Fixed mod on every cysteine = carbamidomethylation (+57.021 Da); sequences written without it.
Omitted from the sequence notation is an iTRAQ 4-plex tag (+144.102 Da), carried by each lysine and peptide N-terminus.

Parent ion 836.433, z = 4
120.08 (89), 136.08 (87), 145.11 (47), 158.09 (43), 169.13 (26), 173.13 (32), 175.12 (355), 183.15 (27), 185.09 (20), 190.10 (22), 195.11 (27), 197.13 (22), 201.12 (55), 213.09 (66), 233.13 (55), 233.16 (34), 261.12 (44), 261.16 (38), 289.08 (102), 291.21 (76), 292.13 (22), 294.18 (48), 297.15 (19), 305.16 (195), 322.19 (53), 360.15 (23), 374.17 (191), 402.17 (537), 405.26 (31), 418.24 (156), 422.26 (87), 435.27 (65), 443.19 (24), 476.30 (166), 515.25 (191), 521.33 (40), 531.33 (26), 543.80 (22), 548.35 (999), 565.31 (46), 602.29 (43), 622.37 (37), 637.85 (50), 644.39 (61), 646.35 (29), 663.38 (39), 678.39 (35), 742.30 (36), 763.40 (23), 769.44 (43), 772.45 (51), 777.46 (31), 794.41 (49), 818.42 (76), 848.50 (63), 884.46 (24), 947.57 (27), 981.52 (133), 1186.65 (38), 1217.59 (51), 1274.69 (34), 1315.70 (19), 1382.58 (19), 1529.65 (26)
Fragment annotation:
| m/z | ion |
|---|---|
| 291.21 | y1 +K |
| 422.26 | y2 +M |
| 521.33 | y3 +V |
| 622.37 | y4 +T |
| 769.44 | y5 +F |
| 884.46 | y6 +D |
| 981.52 | y7 +P |
| 1274.69 | y10 +PPV |
| 637.85 | y10^2 |
| 405.26 | b2 +LF |
| 476.30 | b3 +A |
| 644.39 | b5 +PA |
| 772.45 | b6 +Q |
| 1217.59 | b10 |
| 294.18 | int PPV |
| 297.15 | int PAQ |
| 360.15 | int PDF |
| 120.08 | imm F |
| 136.08 | imm Y |
| 145.11 | cleaved tag |
Proposed sequence: LFAPAQSQDDPYLSIYDPPVPDFTVMK
Est. probability: 0.90
Also possible: -
Intensity explained: 23%
Backbone bonds with an ion: 13 of 26
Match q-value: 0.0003
Protein: Mannose-6-phosphate isomerase (Mpi, Q924M7)
Protein positions: 323-349
Taxon: Mus musculus
Residues the ladder does not order: L1-F2, P4-A5, S7-D10, P11-D17, P18-V20

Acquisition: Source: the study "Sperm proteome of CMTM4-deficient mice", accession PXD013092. Sample species: Mus musculus. Sample details: material: sperm; itraq mix: Cmtm4 knockout and wild type. Enzymatic digestion was performed using trypsin. The mass spectrometer was Q Exactive.